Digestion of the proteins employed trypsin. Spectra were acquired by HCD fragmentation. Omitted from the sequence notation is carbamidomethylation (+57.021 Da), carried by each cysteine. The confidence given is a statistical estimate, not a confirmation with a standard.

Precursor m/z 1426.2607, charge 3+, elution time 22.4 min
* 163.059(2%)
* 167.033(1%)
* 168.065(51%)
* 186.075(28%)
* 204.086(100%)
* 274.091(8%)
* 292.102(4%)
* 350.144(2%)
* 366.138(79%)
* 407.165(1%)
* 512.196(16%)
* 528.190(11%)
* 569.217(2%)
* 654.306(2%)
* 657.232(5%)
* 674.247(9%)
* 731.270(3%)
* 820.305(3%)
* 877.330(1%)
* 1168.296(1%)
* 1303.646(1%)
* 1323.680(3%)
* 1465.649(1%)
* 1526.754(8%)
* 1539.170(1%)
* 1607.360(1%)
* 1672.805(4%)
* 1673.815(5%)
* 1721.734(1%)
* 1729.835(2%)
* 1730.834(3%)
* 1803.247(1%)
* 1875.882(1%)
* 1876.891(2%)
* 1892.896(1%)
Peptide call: unassigned
Observed mass: 4275.760 Da